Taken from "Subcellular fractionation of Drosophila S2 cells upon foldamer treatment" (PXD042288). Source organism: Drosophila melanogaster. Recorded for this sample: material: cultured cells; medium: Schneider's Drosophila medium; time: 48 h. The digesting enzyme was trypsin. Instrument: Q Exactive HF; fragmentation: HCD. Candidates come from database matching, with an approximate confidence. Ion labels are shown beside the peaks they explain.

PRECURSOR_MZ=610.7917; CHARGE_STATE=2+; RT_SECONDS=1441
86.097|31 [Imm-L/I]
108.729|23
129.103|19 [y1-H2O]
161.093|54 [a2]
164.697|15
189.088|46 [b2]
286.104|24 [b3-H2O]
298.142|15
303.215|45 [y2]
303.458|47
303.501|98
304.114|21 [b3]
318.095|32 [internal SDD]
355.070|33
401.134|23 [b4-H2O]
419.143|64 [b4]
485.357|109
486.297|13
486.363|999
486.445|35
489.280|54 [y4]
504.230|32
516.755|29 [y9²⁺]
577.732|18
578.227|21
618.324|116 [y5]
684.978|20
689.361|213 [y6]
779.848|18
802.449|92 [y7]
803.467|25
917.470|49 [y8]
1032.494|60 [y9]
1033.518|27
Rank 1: TSDDLAEADRK
Conf.: high
PTMs: none
Elemental formula: C48H81N15O22
Calculated mass: 1219.5681 Da
Precursor mass error: +0.6 ppm
Explained intensity: 39%
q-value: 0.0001
Measured neutral mass: 1219.569 Da
Order not shown by the fragments: T1-S2, A8-D9, R10-K11